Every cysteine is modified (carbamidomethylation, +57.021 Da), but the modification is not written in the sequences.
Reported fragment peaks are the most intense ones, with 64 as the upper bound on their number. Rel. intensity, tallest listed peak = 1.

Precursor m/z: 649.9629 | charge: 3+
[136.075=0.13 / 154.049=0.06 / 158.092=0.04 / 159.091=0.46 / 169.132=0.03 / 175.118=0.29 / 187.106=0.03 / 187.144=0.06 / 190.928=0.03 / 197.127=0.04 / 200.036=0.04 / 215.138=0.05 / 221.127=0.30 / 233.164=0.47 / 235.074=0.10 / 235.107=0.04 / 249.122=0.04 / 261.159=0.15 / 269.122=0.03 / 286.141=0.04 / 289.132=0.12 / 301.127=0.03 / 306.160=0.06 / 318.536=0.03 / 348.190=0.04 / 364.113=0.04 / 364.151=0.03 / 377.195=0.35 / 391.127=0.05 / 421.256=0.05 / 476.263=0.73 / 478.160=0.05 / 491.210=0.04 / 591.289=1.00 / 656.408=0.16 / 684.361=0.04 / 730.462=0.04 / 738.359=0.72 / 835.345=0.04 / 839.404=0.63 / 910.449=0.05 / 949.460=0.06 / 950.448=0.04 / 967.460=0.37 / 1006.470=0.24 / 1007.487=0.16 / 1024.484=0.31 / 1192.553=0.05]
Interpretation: LFSM[+15.9949]ENWGGATFDVAMR 0.99
Modified residues: oxidation on M4 | Elemental formula: C86H126N22O26S2 | Mass error: +0.7 ppm | Intensity explained: 86% | Bonds covered: 12 of 16 | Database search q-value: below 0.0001 | Neutral mass: 1946.867 Da
Fragment assignments: 158.092 [y1-NH3], 159.091 [imm. W], 175.118 [y1], 221.127 [TF-CO internal], 233.164 [a2], 235.074 [SM[+15.9949] internal], 235.107 [FS internal], 249.122 [TF internal], 261.159 [b2], 286.141 [DVA internal], 289.132 [y2-NH3], 301.127 [NW internal], 306.160 [y2], 348.190 [b3], 364.113 [SM[+15.9949]E internal], 364.151 [TFD internal], 377.195 [y3], 391.127 [M[+15.9949]EN internal], 476.263 [y4], 478.160 [SM[+15.9949]EN internal], 591.289 [y5], 738.359 [y6], 839.404 [y7], 910.449 [y8], 949.460 [y9-H2O], 967.460 [y9], 1006.470 [y10-H2O], 1024.484 [y10], 1192.553 [y11-H2O]

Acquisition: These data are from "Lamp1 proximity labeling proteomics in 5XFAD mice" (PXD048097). Sample species: Mus musculus. Proteins were proteolysed with trypsin. Which instrument and fragmentation? Q Exactive and HCD.